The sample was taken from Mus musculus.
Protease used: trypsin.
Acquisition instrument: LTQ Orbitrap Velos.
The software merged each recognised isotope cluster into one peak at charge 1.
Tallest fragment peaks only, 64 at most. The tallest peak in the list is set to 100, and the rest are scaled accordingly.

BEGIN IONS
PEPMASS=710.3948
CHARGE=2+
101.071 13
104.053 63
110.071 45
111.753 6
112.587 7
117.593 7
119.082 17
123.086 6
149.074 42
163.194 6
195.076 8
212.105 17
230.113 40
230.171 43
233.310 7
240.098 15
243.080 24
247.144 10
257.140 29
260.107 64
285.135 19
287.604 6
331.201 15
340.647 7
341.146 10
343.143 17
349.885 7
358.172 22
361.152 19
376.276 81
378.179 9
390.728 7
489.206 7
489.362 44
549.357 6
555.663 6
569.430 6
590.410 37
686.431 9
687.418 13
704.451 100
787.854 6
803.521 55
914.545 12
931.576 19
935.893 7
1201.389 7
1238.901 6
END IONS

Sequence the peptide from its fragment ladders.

Given a precursor m/z of 710.3948 and a charge of 2+, the neutral mass equals 1418.775 Da.

y-ion ladder, read starting at the C-terminus, from H2O plus a proton (19.018):
y1 376.276: +357.258 = K(+229.16)
y2 489.362: +113.086 = L/I
y3 590.410: +101.048 = T
y4 704.451: +114.041 = N
y5 803.521: +99.070 = V
y6 931.576: +128.055 = Q
The whole peptide (MH+) lies 488.21 above the last y ion, matching an unassigned stretch

b series | from N-terminus | start H+ (1.007):
b2 260.107: +259.100 = a gap that fits M + Q (order open)
b3 361.152: +101.045 = T
b4 489.206: +128.054 = Q

These singly charged ions give only part of the sequence: (259.100 Da)TQQVNTLK[+229.1629]. L is written for L/I.

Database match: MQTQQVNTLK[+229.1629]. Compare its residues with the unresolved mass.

- MQ: calculated 259.099, observed 259.100
Its calculated mass is 1418.775 Da, and the precursor gives 1418.775.

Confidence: 0.99
Fragment annotation: {"y1": 376.276, "y2": 489.362, "y3": 590.410, "y4": 704.451, "y5": 803.521, "y6": 931.576, "b2": 260.107, "b3": 361.152, "b4": 489.206, "y4-H2O": 686.431, "y4-NH3": 687.418, "y6-NH3": 914.545, "b2-NH3": 243.080, "b3-H2O": 343.143, "int. QT-H2O": 212.105, "int. QT": 230.113, "int. QTQ": 358.172, "imm Q": 101.071, "imm M": 104.053, "tag ion": 230.171}